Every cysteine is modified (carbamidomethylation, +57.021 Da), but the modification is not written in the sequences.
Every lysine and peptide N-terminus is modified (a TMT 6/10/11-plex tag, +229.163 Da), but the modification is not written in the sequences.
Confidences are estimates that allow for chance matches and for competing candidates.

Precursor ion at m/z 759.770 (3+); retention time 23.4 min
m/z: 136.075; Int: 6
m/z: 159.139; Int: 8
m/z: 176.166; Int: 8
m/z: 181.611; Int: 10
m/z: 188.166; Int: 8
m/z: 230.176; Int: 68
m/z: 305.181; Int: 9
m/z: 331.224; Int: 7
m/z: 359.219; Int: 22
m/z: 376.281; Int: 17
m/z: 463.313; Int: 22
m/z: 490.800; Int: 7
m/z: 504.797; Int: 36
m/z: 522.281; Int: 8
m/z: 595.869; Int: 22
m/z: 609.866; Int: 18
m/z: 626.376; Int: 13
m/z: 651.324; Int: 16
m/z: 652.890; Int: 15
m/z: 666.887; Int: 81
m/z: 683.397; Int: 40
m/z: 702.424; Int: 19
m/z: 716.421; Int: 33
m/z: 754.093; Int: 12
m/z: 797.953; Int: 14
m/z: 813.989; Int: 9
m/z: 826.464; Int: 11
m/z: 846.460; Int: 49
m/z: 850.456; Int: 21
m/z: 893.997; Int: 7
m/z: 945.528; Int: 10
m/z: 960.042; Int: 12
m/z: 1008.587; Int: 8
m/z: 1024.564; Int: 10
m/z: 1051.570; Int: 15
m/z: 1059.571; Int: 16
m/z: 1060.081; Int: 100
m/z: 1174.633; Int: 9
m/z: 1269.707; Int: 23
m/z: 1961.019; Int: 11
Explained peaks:
y1 +K 376.281
y2 +S 463.313
y3 +Y 626.376
y4 +G 683.397
y5 +Y 846.460
y6 +V 945.528
y7 +N 1059.571
y9 +PL 1269.707
y10(2+) +K 813.989
y12(2+) +YE 960.042
b1 +E 359.219
b2 +Y 522.281
b3 +E 651.324
b4 +K 1008.587
b4(2+) 504.797
b6(2+) +PL 609.866
b7(2+) +N 666.887
b8(2+) +V 716.421
b9(2+) +Y 797.953
b10(2+) +G 826.464
y3-NH3(2+) 305.181
a1 331.224
p-NH3(3+) 754.093
imm Y 136.075
Matches:
1. EYEKPLNVYGYSK 0.99
Modified residues: only the fixed ones
Formula: C98[13C]12H168N19[15N]3O29
Calculated monoisotopic mass: 2276.2661 Da
Explained intensity: 59%
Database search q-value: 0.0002
Organism: Escherichia coli
Observed mass: 2276.288 Da
Residues the ladder does not order: P5-L6

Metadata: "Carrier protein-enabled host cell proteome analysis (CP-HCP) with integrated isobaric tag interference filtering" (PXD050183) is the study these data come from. Source organism: Escherichia coli. Conditions of this sample: strain: DH5-alpha; material: cell lysate digest; medium: LB broth. The protein sample was treated with trypsin for digestion. Mass spectrometer Orbitrap Fusion, fragmentation HCD.